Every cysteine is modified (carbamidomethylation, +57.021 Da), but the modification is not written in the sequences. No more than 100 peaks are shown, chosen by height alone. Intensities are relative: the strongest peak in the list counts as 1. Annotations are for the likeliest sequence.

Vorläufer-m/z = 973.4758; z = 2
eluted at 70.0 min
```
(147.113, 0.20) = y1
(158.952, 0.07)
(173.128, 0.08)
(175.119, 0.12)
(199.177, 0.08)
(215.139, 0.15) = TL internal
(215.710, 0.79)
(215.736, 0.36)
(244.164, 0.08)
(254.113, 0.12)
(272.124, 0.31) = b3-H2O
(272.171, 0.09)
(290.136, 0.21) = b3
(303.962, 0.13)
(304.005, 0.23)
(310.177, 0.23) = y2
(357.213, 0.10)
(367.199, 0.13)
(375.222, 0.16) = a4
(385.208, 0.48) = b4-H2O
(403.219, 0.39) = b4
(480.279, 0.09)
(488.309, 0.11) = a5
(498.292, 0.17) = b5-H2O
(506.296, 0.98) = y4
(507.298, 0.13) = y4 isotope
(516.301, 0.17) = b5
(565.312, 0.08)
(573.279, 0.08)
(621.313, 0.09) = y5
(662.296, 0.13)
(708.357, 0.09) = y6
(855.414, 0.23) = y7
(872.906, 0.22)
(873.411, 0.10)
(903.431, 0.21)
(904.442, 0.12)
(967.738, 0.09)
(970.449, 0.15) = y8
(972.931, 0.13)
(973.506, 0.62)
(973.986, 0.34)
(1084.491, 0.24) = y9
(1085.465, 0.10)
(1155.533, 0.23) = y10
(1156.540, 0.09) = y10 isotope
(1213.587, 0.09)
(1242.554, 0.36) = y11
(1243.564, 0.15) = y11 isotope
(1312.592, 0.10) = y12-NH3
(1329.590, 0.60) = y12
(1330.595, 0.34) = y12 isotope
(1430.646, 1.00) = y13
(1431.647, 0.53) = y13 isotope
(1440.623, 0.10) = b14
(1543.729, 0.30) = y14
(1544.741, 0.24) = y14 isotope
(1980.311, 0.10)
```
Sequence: TSTLITSSANDFSDPVYK - 0.99
Modifications: none
Calculated mass: 1944.9317 Da
Explained intensity: 64%
Bond coverage: 14 of 17
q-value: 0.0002
Precursor neutral mass: 1944.937 Da
Order not shown by the fragments: T1-T3, P15-V16

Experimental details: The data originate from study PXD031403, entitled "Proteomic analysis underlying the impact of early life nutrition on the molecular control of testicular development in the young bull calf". Species: Bos taurus. Conditions of this sample: material: testes parenchyma. The protease here was trypsin. Peptides were fragmented with HCD and the spectra were recorded on Q Exactive.